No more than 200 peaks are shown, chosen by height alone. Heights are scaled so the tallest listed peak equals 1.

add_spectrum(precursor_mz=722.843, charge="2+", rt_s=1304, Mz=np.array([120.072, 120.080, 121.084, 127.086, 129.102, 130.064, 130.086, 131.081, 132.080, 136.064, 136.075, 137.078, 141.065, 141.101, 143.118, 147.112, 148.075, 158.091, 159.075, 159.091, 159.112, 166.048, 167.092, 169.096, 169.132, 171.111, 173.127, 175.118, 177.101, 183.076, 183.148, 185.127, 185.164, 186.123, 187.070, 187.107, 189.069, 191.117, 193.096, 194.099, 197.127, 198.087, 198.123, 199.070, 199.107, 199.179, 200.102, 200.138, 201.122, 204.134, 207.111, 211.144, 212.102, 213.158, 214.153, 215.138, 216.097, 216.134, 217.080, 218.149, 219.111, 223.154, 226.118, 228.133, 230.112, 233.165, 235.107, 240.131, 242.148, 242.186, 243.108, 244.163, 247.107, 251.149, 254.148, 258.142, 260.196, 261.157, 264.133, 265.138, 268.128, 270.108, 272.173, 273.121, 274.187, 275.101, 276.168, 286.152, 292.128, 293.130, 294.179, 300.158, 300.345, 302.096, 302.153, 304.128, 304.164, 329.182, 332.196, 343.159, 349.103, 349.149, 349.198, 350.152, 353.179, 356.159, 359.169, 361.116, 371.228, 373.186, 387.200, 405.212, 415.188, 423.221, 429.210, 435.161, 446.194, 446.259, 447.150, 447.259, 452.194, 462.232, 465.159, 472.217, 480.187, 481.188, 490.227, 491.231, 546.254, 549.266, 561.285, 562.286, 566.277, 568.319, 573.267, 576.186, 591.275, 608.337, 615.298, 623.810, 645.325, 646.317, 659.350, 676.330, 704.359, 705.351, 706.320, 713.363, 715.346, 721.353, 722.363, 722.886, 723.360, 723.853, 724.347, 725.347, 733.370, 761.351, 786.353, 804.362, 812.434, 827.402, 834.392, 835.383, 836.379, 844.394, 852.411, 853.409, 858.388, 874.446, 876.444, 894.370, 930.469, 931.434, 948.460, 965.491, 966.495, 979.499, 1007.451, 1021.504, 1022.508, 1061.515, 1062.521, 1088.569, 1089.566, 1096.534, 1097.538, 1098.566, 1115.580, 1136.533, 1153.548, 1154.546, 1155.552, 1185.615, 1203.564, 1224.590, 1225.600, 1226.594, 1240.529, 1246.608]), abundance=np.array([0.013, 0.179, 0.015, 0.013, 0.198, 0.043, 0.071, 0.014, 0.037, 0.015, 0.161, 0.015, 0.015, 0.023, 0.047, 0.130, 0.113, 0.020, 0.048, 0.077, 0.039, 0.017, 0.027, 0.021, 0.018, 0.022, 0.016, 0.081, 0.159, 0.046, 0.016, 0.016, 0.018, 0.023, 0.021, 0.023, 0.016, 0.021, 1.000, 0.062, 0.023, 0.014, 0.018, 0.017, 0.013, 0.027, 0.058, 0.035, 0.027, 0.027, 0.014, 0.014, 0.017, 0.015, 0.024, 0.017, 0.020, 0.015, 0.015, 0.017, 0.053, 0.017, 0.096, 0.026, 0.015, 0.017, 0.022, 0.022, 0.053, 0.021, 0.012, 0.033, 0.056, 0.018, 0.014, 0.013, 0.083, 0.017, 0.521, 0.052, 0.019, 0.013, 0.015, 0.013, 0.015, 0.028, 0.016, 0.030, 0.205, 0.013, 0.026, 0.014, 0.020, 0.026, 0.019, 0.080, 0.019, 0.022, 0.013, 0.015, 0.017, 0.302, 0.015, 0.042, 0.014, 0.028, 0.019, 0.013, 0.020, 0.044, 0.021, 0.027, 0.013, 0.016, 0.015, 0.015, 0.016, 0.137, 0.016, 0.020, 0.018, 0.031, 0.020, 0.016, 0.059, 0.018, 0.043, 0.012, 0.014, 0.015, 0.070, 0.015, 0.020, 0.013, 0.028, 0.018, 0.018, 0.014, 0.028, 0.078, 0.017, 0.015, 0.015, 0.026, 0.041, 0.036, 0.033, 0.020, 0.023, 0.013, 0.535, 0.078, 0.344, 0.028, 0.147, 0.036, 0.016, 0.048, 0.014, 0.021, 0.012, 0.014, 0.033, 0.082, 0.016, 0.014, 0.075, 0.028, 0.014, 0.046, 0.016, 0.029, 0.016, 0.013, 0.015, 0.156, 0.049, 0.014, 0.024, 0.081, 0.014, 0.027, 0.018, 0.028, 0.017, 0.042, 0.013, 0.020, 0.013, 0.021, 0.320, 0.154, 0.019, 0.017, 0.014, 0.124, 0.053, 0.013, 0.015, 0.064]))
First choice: (cam)-YAGMLQYDGELK, 85%; alternatively something unlisted, 15%
Modifications: carbamidomethylation on the N-terminus
Elemental formula: C64H97N15O21S
Order taken from the database: Q6-Y7, G9-E10
Identified fragments: 147.112 y1 | 260.196 y2 | 446.259 y4 | 561.285 y5 | 852.411 y7 | 965.491 y8 | 1096.534 y9 | 1153.548 y10 | 1224.590 y11 | 292.128 b2 | 349.149 b3 | 480.187 b4 | 129.102 y1-18 | 130.086 y1-17 | 242.186 y2-18 | 371.228 y3-18 | 834.392 y7-18 | 835.383 y7-17 | 948.460 y8-17 | 1136.533 y10-17 | 193.096 a1 | 264.133 a2 | 452.194 a4 | 159.075 internal GE-28 | 187.070 internal GE | 189.069 internal GM | 214.153 internal LQ-28 | 242.148 internal LQ | 302.096 internal DGE | 302.153 internal GML | 373.186 internal MLQ | 405.212 internal LQY | 465.159 internal YDGE | 136.075 Y immonium | 137.078 Y immonium 13C | 194.099 a1 13C | 265.138 a2 13C | 293.130 b2 13C | 350.152 b3 13C | 447.259 y4 13C | 481.188 b4 13C | 562.286 y5 13C | 836.379 y7-17 13C | 853.409 y7 13C | 966.495 y8 13C | 1097.538 y9 13C | 1154.546 y10 13C | 1155.552 y10 13C2 | 1225.600 y11 13C | 1226.594 y11 13C2

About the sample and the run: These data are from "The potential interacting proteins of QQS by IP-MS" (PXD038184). The material is from Arabidopsis thaliana. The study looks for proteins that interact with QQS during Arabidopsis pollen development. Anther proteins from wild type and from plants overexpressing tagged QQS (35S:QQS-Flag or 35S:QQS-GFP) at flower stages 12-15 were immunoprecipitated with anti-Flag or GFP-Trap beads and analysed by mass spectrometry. The proteins were cleaved with trypsin. Mass spectrometer: LTQ. Fragmentation method: HCD.